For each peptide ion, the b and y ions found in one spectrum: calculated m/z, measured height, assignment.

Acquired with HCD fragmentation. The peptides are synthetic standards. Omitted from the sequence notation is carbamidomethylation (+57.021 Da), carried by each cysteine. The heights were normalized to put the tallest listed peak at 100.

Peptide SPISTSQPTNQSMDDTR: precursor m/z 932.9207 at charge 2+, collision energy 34
(175.119 | 12) y1
(185.092 | 26) b2
(276.167 | 51) y2
(298.176 | 22) b3
(385.208 | 10) b4
(391.194 | 11) y3
(486.256 | 2) b5
(506.221 | 3) y4
(637.261 | 3) y5
(701.346 | 4) b7
(724.293 | 8) y6
(852.352 | 4) y7
(966.395 | 6) y8
(1067.442 | 6) y9
(1164.495 | 100) y10
(1292.554 | 8) y11
(1379.586 | 19) y12
(1480.633 | 13) y13
(1567.665 | 21) y14
(1680.749 | 4) y15

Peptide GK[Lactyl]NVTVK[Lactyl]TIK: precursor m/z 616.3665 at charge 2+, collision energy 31
(147.113 | 24) y1
(258.145 | 100) b2
(260.197 | 8) y2
(361.245 | 22) y3
(372.188 | 47) b3
(471.256 | 11) b4
(561.361 | 34) y4
(572.304 | 2) b5
(587.856 | 4) y9++
(660.429 | 27) y5
(671.372 | 1) b6
(761.477 | 75) y6
(860.545 | 39) y7
(972.536 | 1) b8
(974.588 | 100) y8
(1174.704 | 1) y9

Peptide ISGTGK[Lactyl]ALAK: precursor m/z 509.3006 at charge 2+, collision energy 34
(147.113 | 8) y1
(201.123 | 20) b2
(218.150 | 11) y2
(258.145 | 4) b3
(330.208 | 1) y6++
(331.234 | 11) y3
(359.193 | 2) b4
(380.732 | 3) y7++
(402.271 | 15) y4
(416.214 | 3) b5
(602.387 | 5) y5
(616.330 | 1) b6
(659.409 | 27) y6
(687.367 | 5) b7
(760.456 | 10) y7
(817.478 | 60) y8
(904.510 | 100) y9

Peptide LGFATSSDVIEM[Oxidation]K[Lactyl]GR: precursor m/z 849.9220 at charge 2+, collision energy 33
(171.113 | 2) b2
(175.119 | 15) y1
(232.140 | 8) y2
(318.181 | 4) b3
(389.218 | 1) b4
(432.257 | 1) y3
(561.777 | 1) y9++
(579.292 | 1) y4
(708.334 | 4) y5
(762.866 | 2) b14++
(821.419 | 4) y6
(920.487 | 1) y7
(1035.514 | 2) y8
(1122.546 | 100) y9
(1209.578 | 3) y10
(1310.626 | 1) y11

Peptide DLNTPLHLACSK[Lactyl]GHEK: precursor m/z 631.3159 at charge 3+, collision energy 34
(147.113 | 76) y1
(229.118 | 100) b2
(276.155 | 32) y2
(343.161 | 37) b3
(470.236 | 43) y4
(654.346 | 10) b6
(670.352 | 23) y5
(757.384 | 47) y6
(808.896 | 15) b14++

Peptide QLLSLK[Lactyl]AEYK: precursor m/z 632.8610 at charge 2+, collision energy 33
(147.113 | 28) y1
(242.150 | 26) b2
(310.176 | 49) y2
(355.234 | 14) b3
(355.690 | 2) y5++
(412.232 | 6) y6++
(439.219 | 12) y3
(442.266 | 3) b4
(455.748 | 1) y7++
(510.256 | 40) y4
(555.350 | 1) b5
(710.372 | 48) y5
(823.456 | 49) y6
(910.488 | 100) y7
(955.546 | 1) b8
(1023.572 | 77) y8
(1118.609 | 2) b9
(1136.656 | 8) y9

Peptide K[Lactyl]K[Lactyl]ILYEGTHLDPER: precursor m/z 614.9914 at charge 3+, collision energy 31
(175.119 | 24) y1
(201.123 | 7) b2++
(304.162 | 1) y2
(314.207 | 5) b4++
(315.166 | 3) y5++
(383.696 | 11) y6++
(401.214 | 100) y3
(434.220 | 1) y7++
(460.260 | 1) b6++
(462.730 | 6) y8++
(514.324 | 15) b3
(516.241 | 13) y4
(527.252 | 5) y9++
(607.824 | 2) b9++
(608.783 | 12) y10++
(627.408 | 5) b4
(629.325 | 14) y5
(664.366 | 1) b10++
(665.325 | 20) y11++
(721.867 | 19) y12++
(766.384 | 7) y6
(790.471 | 1) b5
(821.925 | 4) y13++
(834.928 | 1) b13++
(867.432 | 2) y7
(919.513 | 1) b6
(924.453 | 11) y8
(976.535 | 1) b7
(1053.496 | 6) y9
(1077.583 | 1) b8
(1216.559 | 7) y10
(1329.643 | 1) y11
(1442.727 | 1) y12

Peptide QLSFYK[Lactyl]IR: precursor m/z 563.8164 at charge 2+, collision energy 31
(175.119 | 94) y1
(242.150 | 14) b2
(288.203 | 32) y2
(329.182 | 14) b3
(488.319 | 41) y3
(639.314 | 9) b5
(651.382 | 100) y4
(798.451 | 34) y5
(885.483 | 87) y6
(952.514 | 12) b7

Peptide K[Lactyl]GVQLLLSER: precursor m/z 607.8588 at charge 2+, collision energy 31
(175.119 | 35) y1
(258.145 | 59) b2
(304.162 | 15) y2
(309.184 | 2) y5++
(357.213 | 100) b3
(391.194 | 37) y3
(479.290 | 1) y8++
(485.272 | 28) b4
(504.278 | 61) y4
(598.356 | 15) b5
(617.362 | 64) y5
(711.440 | 6) b6
(730.446 | 47) y6
(824.524 | 1) b7
(858.504 | 63) y7
(957.573 | 27) y8
(1014.594 | 43) y9

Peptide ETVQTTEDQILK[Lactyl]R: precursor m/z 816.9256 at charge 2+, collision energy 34
(175.119 | 73) y1
(231.098 | 30) b2
(330.166 | 5) b3
(375.235 | 24) y2
(488.319 | 44) y3
(601.403 | 20) y4
(729.462 | 44) y5
(844.489 | 39) y6
(973.531 | 44) y7
(1032.448 | 8) b9
(1074.579 | 68) y8
(1175.627 | 100) y9
(1303.685 | 38) y10
(1402.754 | 5) y11